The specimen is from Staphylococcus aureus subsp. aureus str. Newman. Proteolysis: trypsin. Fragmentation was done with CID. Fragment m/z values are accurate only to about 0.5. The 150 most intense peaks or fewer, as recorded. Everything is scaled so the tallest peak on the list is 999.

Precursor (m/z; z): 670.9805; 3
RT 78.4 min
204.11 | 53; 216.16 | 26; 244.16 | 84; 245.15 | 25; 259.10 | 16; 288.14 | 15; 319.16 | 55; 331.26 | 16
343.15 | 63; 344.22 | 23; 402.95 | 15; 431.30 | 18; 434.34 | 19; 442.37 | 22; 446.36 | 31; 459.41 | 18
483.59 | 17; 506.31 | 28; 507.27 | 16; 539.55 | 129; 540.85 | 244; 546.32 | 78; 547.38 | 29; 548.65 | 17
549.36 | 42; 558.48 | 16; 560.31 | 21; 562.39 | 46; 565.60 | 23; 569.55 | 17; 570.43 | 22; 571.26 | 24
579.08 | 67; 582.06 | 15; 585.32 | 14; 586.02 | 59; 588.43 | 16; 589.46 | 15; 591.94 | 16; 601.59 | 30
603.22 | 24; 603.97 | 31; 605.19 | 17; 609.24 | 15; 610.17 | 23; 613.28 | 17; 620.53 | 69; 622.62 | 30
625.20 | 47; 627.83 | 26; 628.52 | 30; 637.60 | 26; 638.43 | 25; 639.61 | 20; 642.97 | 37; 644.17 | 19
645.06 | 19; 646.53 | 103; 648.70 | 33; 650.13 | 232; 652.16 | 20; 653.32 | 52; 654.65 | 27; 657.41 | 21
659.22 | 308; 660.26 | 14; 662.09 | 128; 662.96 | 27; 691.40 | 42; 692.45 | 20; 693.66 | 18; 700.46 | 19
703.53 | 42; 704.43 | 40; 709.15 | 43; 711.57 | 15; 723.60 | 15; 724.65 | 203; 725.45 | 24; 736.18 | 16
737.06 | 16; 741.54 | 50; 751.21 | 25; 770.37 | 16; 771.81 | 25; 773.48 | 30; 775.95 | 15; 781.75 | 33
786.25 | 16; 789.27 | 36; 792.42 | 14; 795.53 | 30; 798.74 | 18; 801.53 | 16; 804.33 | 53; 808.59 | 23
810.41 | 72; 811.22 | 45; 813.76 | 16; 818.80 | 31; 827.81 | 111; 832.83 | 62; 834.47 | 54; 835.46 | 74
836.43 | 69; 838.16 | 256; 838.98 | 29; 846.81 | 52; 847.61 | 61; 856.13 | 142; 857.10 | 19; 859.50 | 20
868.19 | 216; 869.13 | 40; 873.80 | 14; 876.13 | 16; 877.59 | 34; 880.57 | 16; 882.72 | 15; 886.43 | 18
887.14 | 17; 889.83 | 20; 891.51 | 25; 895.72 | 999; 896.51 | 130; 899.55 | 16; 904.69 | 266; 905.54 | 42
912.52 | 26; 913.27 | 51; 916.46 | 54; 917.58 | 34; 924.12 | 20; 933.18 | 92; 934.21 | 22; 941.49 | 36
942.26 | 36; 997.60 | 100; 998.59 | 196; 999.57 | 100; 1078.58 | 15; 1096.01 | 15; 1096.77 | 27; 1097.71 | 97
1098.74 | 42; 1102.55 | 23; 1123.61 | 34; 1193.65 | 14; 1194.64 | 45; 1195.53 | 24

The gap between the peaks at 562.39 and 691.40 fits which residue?
The match is glutamate (E): gap 129.01, residue mass 129.04.

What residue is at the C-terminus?
Lysine, symbol K.

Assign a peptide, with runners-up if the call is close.
EFDGDIKEWSLEKDDGK (99%)

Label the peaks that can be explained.
204.11: y2
319.16: y3
539.55: y9^2
540.85: y14^3
562.39: y5
691.40: y6
692.45: y6 isotope
724.65: y12^2
804.33: y7
838.16: b14-H2O^2
868.19: y15^2
891.51: y8
895.72: b15-H2O^2
904.69: b15^2

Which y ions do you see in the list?
y2, y3, y5, y6, y7, y8, y9, y12, y14 and y15.

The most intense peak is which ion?
m/z 895.72 is b15-H2O^2: the first 15 residues (EFDGDIKEWSLEKDD), charge 2+ after loss of water.

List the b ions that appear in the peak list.
b15.